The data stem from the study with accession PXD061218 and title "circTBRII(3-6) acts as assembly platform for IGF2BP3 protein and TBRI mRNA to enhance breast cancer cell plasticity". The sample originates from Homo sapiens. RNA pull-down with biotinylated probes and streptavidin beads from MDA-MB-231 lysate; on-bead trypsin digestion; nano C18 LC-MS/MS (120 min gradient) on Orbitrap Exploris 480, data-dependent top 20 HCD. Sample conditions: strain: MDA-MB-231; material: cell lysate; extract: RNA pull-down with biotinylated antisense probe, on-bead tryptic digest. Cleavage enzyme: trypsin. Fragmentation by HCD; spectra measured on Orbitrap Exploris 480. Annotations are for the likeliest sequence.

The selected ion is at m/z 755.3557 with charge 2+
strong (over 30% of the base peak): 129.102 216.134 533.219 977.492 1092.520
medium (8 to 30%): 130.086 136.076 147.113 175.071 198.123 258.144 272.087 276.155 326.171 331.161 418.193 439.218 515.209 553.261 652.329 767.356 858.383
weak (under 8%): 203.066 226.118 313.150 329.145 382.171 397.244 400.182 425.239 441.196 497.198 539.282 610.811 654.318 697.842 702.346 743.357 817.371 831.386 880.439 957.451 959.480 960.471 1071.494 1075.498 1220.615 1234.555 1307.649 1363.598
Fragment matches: {"147.11": "y(1) +K", "276.16": "y(2) +E", "439.22": "y(3) +Y", "553.26": "y(4) +N", "652.33": "y(5) +V", "767.36": "y(6) +D", "880.44": "y(7) +I", "977.49": "y(8) +P", "1092.52": "y(9) +D", "1220.62": "y(10) +K", "610.81": "y(10)^2", "1307.65": "y(11) +S", "697.84": "y(12)^2 +S", "203.07": "b(2) +DS", "418.19": "b(4) +SK", "533.22": "b(5) +D", "743.36": "b(7) +PI", "858.38": "b(8) +D", "957.45": "b(9) +V", "1071.49": "b(10) +N", "1234.56": "b(11) +Y", "1363.60": "b(12) +E", "129.10": "y(1)-H2O", "130.09": "y(1)-NH3", "258.14": "y(2)-H2O", "959.48": "y(8)-H2O", "960.47": "y(8)-NH3", "1075.50": "y(9)-NH3", "272.09": "b(3)-H2O", "400.18": "b(4)-H2O", "515.21": "b(5)-H2O", "175.07": "a(2)", "198.12": "int(SK-H2O)", "216.13": "int(SK)", "313.15": "int(SKD-H2O)", "326.17": "int(DPI)", "329.15": "int(DVN)", "331.16": "int(SKD)", "425.24": "int(PIDV)", "441.20": "int(DPID)", "539.28": "int(PIDVN)", "702.35": "int(PIDVNY)", "136.08": "imm(Y)"}
Top candidate: DSSKDPIDVNYEK
Estimated confidence: 99%
Formula: C64H100N16O26
Calculated mass: 1508.6995 Da
Explained intensity: 96%
Bond coverage: 12 of 12
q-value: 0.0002
Termini: one end was not made by the enzyme